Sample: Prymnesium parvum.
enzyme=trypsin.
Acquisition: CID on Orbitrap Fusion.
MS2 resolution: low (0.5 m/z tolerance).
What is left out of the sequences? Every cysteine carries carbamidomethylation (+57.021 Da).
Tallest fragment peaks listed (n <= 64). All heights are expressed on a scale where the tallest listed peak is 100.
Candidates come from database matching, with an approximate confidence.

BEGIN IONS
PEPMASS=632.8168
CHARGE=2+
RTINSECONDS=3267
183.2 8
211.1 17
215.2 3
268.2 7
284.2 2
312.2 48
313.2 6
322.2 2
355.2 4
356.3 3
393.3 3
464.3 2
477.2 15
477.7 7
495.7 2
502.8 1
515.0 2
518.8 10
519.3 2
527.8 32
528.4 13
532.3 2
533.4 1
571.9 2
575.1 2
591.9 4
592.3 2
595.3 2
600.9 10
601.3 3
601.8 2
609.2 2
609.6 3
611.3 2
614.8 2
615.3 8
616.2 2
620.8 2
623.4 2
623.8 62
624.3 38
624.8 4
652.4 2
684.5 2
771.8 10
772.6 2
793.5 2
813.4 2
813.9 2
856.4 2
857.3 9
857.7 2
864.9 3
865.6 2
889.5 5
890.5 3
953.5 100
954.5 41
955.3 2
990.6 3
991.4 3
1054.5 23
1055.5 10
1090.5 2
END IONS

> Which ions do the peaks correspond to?
322.2 is y2, 393.3 is y3, 652.4 is y6, 856.4 is y8, 953.5 is y9, 477.2 is y9(2+), 1054.5 is y10, 527.8 is y10(2+), 211.1 is b2, 312.2 is b3, 518.8 is y10-H2O(2+), 183.2 is a2, 623.8 is precursor-H2O(2+), 954.5 is y9 M+1, 1055.5 is y10 M+1

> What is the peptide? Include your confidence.
PLTPGM(+15.99)STAAFR 99%

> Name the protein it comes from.
Uncharacterized protein (AB1Y20_017598, A0AB34JKP4), residues 2 to 13.

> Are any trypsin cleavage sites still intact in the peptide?
There are none.